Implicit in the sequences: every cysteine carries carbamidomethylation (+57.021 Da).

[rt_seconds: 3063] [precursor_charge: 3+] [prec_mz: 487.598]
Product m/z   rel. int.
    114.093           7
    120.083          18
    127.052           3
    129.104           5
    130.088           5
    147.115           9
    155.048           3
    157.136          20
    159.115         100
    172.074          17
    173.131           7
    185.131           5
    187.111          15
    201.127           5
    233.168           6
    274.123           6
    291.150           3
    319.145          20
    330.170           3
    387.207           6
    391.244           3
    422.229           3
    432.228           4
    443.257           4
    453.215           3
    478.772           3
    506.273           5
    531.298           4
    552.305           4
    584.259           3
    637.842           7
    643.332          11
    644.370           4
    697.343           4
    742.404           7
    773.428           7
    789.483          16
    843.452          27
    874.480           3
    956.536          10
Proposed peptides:
  SVGNFITVHDMLK 99%
Chemical formula: C65H105N17O19S
Explained intensity: 73%
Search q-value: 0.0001
Protein match: Cysteine--tRNA ligase (cysS, A0A1D2LV38)
Precursor neutral mass: 1459.772 Da
Order taken from the database: S1-V2, G3-N4, M11-L12
Assigned peaks: 159.115 [a2], 843.452 [y7], 319.145 [internal GNF], 120.083 [imm F], 172.074 [internal GN], 187.111 [b2], 643.332 [y5], 956.536 [y8], 147.115 [y1], 637.842 [y11++], 742.404 [y6], 173.131 [internal TV-CO], 130.088 [y1-NH3], 129.104 [y1-H2O], 201.127 [internal TV], 506.273 [y4], 552.305 [y9++], 432.228 [internal GNFI], 391.244 [y3], 478.772 [y8++], 422.229 [y7++], 453.215 [internal TVHD]

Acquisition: Experimental condition: material: bacterial cells; medium: meat simulation medium; time: exponential growth phase. The proteins underwent trypsin digestion. Note that the data were acquired on Q Exactive HF-X with HCD fragmentation.